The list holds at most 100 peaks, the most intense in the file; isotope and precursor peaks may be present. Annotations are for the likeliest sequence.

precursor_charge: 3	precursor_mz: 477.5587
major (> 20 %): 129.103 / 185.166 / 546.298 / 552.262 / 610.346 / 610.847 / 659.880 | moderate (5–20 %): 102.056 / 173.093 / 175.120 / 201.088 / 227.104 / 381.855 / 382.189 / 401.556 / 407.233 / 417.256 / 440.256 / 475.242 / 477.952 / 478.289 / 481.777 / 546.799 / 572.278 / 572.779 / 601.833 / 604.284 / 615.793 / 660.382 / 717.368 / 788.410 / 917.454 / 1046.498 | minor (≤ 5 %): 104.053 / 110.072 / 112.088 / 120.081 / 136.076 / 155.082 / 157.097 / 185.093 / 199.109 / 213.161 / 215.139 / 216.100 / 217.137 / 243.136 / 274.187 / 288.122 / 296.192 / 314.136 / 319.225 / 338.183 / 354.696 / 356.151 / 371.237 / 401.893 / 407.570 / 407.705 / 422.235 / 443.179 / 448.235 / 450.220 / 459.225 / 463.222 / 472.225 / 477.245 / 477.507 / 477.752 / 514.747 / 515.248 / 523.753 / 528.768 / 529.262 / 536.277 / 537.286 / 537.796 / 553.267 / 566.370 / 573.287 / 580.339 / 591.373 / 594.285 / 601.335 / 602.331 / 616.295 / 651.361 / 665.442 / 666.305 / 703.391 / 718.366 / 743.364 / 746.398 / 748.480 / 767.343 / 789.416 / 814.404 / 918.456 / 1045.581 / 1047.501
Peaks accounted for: y1+ = 175.120 | y2+ = 338.183 | y3+ = 475.242 | y4+ = 604.284 | y5+ = 717.368 | y6+ = 788.410 | y7+ = 917.454 | y7++ = 459.225 | y8+ = 1046.498 | y8++ = 523.753 | y9++ = 572.278 | y9+++ = 381.855 | y10++ = 615.793 | b2+ = 201.088 | b3+ = 288.122 | y7-H2O++ = 450.220 | y8-H2O++ = 514.747 | a2+ = 173.093 | internal ESP = 314.136 | internal ESPE = 443.179 | imm. E = 102.056 | imm. H = 110.072 | imm. R-NH3 = 112.088 | imm. Y = 136.076 | y9+++ isotope = 382.189 | y8-H2O++ isotope = 515.248 | y9++ isotope = 572.779 | y10++ isotope = 616.295 | y5+ isotope = 718.366 | y6+ isotope = 789.416 | y7+ isotope = 918.456 | y8+ isotope = 1047.501
Candidates: {"AESPEEALEHYR": 0.99}
Modified residues: none; Elemental formula: C61H91N17O23; Mass error: +4.8 ppm; Explained intensity: 28%; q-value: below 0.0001; Protein match: Arsenate reductase (arsC, Q72BJ0); Taxon: Nitratidesulfovibrio vulgaris; Precursor neutral mass: 1429.654 Da; Order not fixed by the main ion series: A1-E2

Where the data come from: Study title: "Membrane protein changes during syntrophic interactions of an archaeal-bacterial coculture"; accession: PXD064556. The study covers Nitratidesulfovibrio vulgaris str. Hildenborough and Methanococcus maripaludis S2. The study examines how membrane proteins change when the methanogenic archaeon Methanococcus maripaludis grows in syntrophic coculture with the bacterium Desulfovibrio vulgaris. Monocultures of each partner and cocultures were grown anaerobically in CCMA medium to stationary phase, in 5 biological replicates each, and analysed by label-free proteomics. The sample: material: whole cells; medium: CCMA medium, anaerobic, 37 °C; time: stationary phase. Proteins were subjected to digestion with trypsin. The instrument was Orbitrap Exploris 480, and the fragmentation method was HCD.